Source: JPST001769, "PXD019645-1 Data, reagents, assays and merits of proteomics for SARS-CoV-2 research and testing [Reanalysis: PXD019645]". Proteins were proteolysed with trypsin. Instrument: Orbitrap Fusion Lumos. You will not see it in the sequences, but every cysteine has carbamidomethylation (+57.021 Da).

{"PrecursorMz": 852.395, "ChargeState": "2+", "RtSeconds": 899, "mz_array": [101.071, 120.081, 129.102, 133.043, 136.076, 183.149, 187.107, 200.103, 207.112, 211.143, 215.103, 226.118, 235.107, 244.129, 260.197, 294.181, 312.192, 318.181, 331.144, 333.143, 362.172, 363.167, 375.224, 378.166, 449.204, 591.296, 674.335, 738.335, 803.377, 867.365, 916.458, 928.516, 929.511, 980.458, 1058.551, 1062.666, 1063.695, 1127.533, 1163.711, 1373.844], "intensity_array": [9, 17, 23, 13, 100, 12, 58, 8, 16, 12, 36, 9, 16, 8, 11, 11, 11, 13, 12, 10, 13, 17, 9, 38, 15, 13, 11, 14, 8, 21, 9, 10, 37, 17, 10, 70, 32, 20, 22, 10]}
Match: DVYAQFLEM(+15.99)TDDKL
Estimated probability: 99%
Modified residues: oxidation on M9
Elemental formula: C75H114N16O27S
Bonds covered: 9 of 13
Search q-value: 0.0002
Neutral mass: 1702.775 Da
Assignments: 101.071 = immonium Q, 120.081 = immonium F, 136.076 = immonium Y, 187.107 = a2, 200.103 = int(AQ), 207.112 = int(YA-CO), 215.103 = b2, 235.107 = int(YA), 244.129 = int(DK), 260.197 = y2, 363.167 = int(YAQ), 375.224 = y3, 378.166 = b3, 449.204 = b4, 591.296 = y5, 674.335 = y6-CH4SO, 738.335 = y6, 803.377 = y7-CH4SO, 916.458 = y8-CH4SO, 980.458 = y8, 1127.533 = y9